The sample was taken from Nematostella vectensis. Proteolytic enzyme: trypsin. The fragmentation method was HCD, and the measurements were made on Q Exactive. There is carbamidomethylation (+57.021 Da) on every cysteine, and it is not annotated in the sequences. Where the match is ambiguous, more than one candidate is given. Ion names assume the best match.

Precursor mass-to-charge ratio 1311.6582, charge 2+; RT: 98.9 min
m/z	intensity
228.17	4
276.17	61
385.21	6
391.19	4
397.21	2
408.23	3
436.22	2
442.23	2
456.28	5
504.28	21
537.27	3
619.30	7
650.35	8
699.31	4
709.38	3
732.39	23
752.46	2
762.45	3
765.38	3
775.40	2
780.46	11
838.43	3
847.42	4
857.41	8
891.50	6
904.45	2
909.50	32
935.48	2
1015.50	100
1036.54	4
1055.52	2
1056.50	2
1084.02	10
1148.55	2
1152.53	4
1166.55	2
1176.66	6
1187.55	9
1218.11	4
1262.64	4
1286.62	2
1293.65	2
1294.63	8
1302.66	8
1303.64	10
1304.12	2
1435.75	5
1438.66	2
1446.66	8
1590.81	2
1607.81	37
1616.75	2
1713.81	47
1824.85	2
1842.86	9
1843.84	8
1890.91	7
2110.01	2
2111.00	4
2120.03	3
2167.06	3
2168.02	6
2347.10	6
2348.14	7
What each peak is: {"y(2) +TR": 276.17, "y(3) +D": 391.19, "y(4) +I": 504.28, "y(5) +D": 619.30, "y(6) +I": 732.39, "y(7) +D": 847.42, "y(9) +PA": 1015.50, "y(11) +GD": 1187.55, "y(12) +V": 1286.62, "y(13) +C": 1446.66, "y(15) +GI": 1616.75, "y(16) +P": 1713.81, "y(16)^2": 857.41, "y(17) +E": 1842.86, "y(20) +PGI": 2110.01, "y(20)^2": 1055.52, "y(21) +G": 2167.06, "y(21)^2": 1084.02, "y(22)^2 +E": 1148.55, "b(2) +VK": 228.17, "b(4) +VE": 456.28, "b(8)": 780.46, "b(9) +E": 909.50, "b(12) +PGI": 1176.66, "b(14) +CV": 1435.75, "b(16) +GD": 1607.81, "b(19) +PAD": 1890.91, "y(17)-18": 1824.85, "b(7)-17": 650.35, "b(8)-18": 762.45, "b(9)-18": 891.50, "b(14)-18^2": 709.38, "a(8)": 752.46, "p-18^2": 1302.66, "int. PGIE": 397.21, "y(20) M+1": 2111.00}
Best match: VKVEGPGIEPGICVGDPADIDIDTR
Chance of being right: 99%
Other candidates: nothing close
Monoisotopic mass: 2621.3007 Da
Precursor mass error: +0.4 ppm
Matched intensity: 81%
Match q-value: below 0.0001
Protein: Calponin-homology (CH) domain-containing protein (NEMVEDRAFT_v1g239614, A7RNL3)
Organism: Nematostella vectensis
Observed mass: 2621.302 Da
Residues whose order the peaks leave open: V1-K2, P6-I8, G11-I12, G15-D16, P17-A18, T24-R25